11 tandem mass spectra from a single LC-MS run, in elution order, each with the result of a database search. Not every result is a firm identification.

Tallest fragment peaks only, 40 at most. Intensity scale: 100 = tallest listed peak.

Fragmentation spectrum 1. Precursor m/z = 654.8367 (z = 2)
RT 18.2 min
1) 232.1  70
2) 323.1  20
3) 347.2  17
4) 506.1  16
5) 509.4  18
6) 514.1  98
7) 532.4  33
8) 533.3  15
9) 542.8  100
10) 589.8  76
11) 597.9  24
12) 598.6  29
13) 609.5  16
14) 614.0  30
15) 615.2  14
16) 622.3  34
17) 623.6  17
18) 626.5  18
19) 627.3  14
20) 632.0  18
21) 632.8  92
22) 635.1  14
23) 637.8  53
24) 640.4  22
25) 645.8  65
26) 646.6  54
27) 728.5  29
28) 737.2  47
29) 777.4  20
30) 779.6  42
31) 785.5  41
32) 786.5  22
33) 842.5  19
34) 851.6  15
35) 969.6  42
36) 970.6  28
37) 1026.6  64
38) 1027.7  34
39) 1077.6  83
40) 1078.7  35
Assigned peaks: y2 +GR = 232.1, y3 +D = 347.2, y5 +GK = 532.4, y7 +PV = 728.5, y8 +G = 785.5, y10 +PS = 969.6, y11 +G = 1026.6, y11^2 = 514.1, y13^2 +PA = 597.9, b9 = 777.4, b12 +GKD = 1077.6, p-18^2 = 645.8, y5 iso1 = 533.3, y8 iso1 = 786.5, y10 iso1 = 970.6, y11 iso1 = 1027.7, b12 iso1 = 1078.7
Possible sequences:
1. [+57.0215]-GPAGPSGPVGKDGR	65%

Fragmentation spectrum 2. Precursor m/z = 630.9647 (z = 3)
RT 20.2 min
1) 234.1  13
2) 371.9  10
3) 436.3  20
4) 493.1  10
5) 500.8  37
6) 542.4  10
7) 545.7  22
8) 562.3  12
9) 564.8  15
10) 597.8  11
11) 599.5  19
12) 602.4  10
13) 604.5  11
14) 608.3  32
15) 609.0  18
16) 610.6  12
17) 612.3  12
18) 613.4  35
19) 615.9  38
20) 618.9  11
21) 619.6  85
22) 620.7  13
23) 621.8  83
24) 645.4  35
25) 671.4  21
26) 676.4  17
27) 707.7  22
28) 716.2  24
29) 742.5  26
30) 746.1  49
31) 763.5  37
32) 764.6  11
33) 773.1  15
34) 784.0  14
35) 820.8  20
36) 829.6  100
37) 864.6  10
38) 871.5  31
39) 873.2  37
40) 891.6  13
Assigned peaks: y2 +SK = 234.1, y5 +TNL = 562.3, y6 +N = 676.4, y7 +S = 763.5, y8 +Q = 891.6, b4 = 542.4, b5 +E = 671.4, b6 +A = 742.5, b6^2 = 371.9, b7 +E = 871.5, b7^2 = 436.3, b8^2 +E = 500.8, b9^2 +Q = 564.8, b10^2 +S = 608.3, b12^2 +NT = 716.2, b13^2 +N = 773.1, b14^2 +L = 829.6, b15^2 +S = 873.2, b10-18^2 = 599.5, y7 iso1 = 764.6
Possible sequences:
1. [+57.0215]-RQAEEAEEQSNTNLSK	50%
2. RQAE[+57.0215]EAEEQSNTNLSK	15%
3. RQAEE[+57.0215]AEEQSNTNLSK	5%
The doubt is over which residue is modified.

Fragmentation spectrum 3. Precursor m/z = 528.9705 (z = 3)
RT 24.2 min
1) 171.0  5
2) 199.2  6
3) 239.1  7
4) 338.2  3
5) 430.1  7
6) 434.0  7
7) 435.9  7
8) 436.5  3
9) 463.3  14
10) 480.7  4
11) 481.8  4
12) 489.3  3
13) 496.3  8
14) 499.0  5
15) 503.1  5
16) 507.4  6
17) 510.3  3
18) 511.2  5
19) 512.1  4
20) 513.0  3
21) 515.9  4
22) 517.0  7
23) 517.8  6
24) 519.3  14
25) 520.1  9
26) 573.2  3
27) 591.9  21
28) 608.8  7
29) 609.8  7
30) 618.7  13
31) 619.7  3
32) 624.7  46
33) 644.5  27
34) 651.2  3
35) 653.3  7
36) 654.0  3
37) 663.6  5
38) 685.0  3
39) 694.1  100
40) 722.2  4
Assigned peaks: y8^2 = 515.9, y10^2 +AD = 608.8, y11^2 +A = 644.5, y12^2 +V = 694.1, y12^3 = 463.3, b2 +VV = 199.2
Possible sequences:
1. VVVAADK[+57.0215]AKEQELK	25%
2. VVVAADKAK[+57.0215]EQELK	20%
3. VVVAADKAKE[+57.0215]QELK	15%
The doubt is over which residue is modified.

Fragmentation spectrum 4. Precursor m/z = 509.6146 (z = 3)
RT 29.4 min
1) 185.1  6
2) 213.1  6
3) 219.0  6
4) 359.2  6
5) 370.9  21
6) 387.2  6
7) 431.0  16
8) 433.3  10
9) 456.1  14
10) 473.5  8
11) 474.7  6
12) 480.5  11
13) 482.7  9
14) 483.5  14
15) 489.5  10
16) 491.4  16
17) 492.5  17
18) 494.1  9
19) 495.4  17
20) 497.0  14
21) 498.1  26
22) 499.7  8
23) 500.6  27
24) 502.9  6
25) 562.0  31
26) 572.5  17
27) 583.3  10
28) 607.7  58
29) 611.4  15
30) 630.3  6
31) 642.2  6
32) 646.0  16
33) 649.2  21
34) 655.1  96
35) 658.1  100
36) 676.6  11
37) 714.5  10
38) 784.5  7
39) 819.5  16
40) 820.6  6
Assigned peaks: y3 +K[+43.0058]SR = 433.3, y9^2 = 572.5, y11^2 +GN = 658.1, y12^2 +L = 714.5, b2 +VL = 213.1, b9^2 = 491.4, a2 = 185.1
Possible sequences:
1. VLGNPKNEELK[+43.0058]SR	50%
2. VLGNPK[+43.0058]NEELKSR	35%
The doubt is over which residue is modified.

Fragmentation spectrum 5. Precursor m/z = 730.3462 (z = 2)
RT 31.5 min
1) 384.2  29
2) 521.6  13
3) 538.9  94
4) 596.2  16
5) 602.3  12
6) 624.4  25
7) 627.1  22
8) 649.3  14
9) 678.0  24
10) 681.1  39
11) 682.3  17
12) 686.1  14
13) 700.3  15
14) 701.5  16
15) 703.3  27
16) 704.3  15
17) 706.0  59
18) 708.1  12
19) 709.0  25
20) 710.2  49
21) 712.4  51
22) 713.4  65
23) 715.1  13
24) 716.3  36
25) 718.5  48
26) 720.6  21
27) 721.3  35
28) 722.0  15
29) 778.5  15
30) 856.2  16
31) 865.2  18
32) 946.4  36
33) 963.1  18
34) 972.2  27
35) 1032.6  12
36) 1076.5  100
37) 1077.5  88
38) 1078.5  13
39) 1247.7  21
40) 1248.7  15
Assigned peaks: y5 = 649.3, y6 +E = 778.5, y9 +PSN = 1076.5, y9^2 = 538.9, y11 +GN = 1247.7, y11^2 = 624.4, y12^2 +L = 681.1, b4 = 384.2, p-18^2 = 721.3, y11 iso1 = 1248.7
Possible sequences:
1. VLGNPSNEEM[+57.0215]NAK	40%
2. VLGNPSNEE[+57.0215]MNAK	25%
The doubt is over which residue is modified.

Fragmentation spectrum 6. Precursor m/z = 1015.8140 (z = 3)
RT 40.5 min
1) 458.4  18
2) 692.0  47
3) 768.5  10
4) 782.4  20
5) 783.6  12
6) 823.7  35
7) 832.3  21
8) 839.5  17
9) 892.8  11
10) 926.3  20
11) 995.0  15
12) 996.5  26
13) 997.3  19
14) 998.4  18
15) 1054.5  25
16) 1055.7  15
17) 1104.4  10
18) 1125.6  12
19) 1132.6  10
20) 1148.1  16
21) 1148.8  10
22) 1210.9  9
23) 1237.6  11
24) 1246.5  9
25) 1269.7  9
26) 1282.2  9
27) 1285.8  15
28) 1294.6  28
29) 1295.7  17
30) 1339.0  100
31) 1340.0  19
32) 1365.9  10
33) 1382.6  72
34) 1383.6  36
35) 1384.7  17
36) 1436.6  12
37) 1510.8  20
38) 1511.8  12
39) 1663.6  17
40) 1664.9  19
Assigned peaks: y4 = 458.4, y8 = 782.4, y9 +G = 839.5, y10 +S = 926.3, y12 +GA = 1054.5, y13 +A = 1125.6, y15 +GS = 1269.7, y16 +P[+15.9949] = 1382.6, y16^2 = 692.0, y18 +GA = 1510.8, y30^2 = 1282.2, y31^2 +P[+15.9949] = 1339.0, y31^3 = 892.8, b14 = 1237.6, b18^2 = 768.5, b20 +GA = 1663.6, b24^2 = 996.5, b27^2 +GAS = 1104.4, b28^2 +G = 1132.6, b32^2 = 1294.6, b32-18^2 = 1285.8, y8 iso1 = 783.6, y16 iso1 = 1383.6, y18 iso1 = 1511.8
Possible sequences:
1. GPSGAP[+15.9949]GPDGNKGEAGAVGAP[+15.9949]GSAGASGPGGLPGER	40%

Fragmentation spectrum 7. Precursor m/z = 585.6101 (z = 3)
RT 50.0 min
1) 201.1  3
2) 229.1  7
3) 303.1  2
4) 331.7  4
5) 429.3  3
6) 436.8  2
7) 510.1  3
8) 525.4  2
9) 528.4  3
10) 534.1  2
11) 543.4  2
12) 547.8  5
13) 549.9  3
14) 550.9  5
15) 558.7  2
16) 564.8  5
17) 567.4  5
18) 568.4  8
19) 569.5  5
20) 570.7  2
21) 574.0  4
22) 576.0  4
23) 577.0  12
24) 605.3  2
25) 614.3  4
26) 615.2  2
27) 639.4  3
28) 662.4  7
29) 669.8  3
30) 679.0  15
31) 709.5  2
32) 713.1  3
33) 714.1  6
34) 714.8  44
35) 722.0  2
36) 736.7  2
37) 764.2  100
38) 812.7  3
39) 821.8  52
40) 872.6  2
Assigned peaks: y8^2 = 549.9, y9^2 +E = 614.3, y10^2 +E = 679.0, y11^2 +A = 714.8, y12^2 +V = 764.2, y13^2 +D = 821.8, b2 +ID = 229.1, b5 +VAE = 528.4, b11^2 = 662.4, b6-18 = 639.4, a2 = 201.1
Possible sequences:
1. IDVAEEEKYDME[+57.0215]VK	10%
2. IDVAEEEKYDMEVK[+57.0215]	10%
3. IDVAEEEK[+57.0215]YDMEVK	5%
4. IDVAEEEKYDM[+57.0215]EVK	5%
The doubt is over which residue is modified.

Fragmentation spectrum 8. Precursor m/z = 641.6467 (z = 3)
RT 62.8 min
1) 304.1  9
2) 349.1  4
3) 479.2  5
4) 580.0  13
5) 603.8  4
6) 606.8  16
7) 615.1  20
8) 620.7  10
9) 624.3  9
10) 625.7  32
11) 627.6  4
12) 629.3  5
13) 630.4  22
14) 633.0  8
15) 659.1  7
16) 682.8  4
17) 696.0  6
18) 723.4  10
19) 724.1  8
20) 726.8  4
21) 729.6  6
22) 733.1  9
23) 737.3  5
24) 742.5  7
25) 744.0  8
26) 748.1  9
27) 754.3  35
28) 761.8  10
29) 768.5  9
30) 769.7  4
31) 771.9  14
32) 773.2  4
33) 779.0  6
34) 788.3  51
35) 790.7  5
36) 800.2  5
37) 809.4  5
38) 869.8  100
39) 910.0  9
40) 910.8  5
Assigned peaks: y5 = 737.3, y9^2 = 615.1, y10^2 +S = 659.1, y11^2 +E = 723.4, y12^2 +E = 788.3, y13^2 +Y = 869.8, y13^3 = 580.0, b3 +NAY = 349.1
Possible sequences:
1. NAYEESLEHLETFK[+57.0215]R	15%
2. NAYEESLEHLE[+57.0215]TFKR	10%
3. NAYEESLEH[+57.0215]LETFKR	5%
The doubt is over which residue is modified.

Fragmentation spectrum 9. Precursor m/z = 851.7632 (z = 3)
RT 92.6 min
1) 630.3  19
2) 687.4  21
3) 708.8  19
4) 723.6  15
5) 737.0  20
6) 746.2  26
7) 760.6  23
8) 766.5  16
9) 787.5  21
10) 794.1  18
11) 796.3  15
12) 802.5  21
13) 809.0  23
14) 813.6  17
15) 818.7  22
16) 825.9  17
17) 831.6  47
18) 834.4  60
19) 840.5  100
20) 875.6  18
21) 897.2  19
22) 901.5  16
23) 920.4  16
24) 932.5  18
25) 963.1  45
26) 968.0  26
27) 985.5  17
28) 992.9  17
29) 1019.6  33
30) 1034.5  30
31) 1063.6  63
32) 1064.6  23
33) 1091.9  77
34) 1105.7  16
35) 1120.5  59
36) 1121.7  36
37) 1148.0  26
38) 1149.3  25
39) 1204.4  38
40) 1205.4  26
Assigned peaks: y5 = 630.3, y7 +NM = 875.6, y9 +TS = 1063.6, y19^2 = 1120.5, b12^2 = 746.2, b13^2 +T = 796.3, b15^2 +SN = 897.2, b19^2 = 1148.0, b20^2 +I = 1204.4, b7-18 = 901.5, b11-18^2 = 687.4, b12-18^2 = 737.0, b13-18^2 = 787.5, y9 iso1 = 1064.6
Possible sequences:
1. [+57.0215]-EKSEFKLELDDVTSNMEQIIK	10%
2. EK[+57.0215]SEFKLELDDVTSNMEQIIK	10%
3. E[+57.0215]KSEFKLELDDVTSNMEQIIK	5%
The doubt is over which residue is modified.

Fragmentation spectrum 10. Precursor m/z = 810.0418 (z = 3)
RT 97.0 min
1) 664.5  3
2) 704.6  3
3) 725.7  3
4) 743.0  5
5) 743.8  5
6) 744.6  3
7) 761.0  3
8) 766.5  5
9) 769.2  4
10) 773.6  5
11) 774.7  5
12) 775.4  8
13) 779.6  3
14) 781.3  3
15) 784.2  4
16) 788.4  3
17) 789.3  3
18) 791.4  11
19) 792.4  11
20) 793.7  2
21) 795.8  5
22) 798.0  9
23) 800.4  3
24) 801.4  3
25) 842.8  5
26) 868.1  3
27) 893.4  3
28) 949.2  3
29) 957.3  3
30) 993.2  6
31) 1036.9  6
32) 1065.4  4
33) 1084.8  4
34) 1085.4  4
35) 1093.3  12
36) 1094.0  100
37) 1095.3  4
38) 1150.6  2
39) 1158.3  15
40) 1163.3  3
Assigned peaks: y5 = 664.5, y6 +Q = 792.4, y7 +T = 893.4, y19^2 = 1093.3, y20^2 +E = 1158.3
Possible sequences:
1. IEGGSSNVFSMFEQTQIQEFK plus a sodium ion in place of a proton (+21.982 Da), site not determined	90%

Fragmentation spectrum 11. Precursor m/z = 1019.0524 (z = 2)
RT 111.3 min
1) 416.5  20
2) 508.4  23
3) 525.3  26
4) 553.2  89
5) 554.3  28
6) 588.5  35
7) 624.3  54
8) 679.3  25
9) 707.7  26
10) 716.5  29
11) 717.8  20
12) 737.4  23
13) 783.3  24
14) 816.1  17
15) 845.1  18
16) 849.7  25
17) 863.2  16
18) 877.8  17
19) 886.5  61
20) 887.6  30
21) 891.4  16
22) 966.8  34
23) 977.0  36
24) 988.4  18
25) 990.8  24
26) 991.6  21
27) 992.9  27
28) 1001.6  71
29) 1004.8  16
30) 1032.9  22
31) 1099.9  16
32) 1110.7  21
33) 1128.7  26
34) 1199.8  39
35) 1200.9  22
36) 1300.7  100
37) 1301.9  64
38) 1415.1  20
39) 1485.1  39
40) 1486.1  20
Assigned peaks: y4 = 416.5, y6 +GD = 588.5, y7 +K = 716.5, y9 +GL = 886.5, y10^2 +E = 508.4, y11 +L = 1128.7, y12 +A = 1199.8, y13 +T = 1300.7, y14^2 +I = 707.7, y15 +A = 1485.1, y17^2 +NV = 849.7, b5 = 553.2, b6 +A = 624.3, b7 +I = 737.4, y11-18 = 1110.7, b9-18 = 891.4, a5 = 525.3, b5 iso1 = 554.3, y9 iso1 = 887.6, y12 iso1 = 1200.9, y13 iso1 = 1301.9, y15 iso1 = 1486.1
Possible sequences:
1. [-18.0106]-EVENVAITALEGLKGDLAGR	75%

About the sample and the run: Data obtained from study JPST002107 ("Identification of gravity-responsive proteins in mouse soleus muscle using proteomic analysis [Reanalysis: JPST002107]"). This one is from Mus musculus. enzyme=trypsin. Measured on LTQ Orbitrap Elite. Fragment m/z values are accurate only to about 0.5.